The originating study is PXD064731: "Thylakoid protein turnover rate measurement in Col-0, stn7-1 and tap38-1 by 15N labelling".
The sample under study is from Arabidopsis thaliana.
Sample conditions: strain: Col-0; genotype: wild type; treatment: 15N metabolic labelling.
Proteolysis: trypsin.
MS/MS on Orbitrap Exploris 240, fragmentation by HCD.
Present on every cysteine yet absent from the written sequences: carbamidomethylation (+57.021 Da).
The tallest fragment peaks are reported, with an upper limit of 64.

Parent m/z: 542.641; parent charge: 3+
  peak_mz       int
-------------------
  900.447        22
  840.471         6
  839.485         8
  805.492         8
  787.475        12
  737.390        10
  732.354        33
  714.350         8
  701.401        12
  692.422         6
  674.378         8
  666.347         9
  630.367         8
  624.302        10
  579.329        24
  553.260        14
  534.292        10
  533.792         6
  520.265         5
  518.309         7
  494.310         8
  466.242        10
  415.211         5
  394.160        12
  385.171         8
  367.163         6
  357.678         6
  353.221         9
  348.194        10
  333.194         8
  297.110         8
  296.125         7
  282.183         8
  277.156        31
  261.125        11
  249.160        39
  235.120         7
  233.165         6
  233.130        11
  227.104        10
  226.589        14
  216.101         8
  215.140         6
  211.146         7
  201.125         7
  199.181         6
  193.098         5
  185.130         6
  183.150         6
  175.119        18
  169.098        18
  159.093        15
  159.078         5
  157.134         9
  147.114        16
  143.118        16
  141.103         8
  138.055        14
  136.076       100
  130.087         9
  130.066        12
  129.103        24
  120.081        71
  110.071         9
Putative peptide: LKGYPVEFLIQYR
Probability correct: 0.99
Lower-ranked matches: nothing close
PTMs: none | Chemical formula: C79H120N18O19 | Monoisotopic mass: 1624.8977 Da | Bonds covered: 6 of 12 | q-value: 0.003 | Source protein: NADH dehydrogenase [ubiquinone] 1 alpha subcomplex subunit 9, mitochondrial (At2g20360, Q9SK66) | Residues: 370-382
Marked peaks:
120.081 → Imm-F
136.076 → Imm-Y
141.103 → b3-H2O++
175.119 → y1
282.183 → b3-NH3
466.242 → y3
534.292 → y8++
579.329 → y4
692.422 → y5
839.485 → y6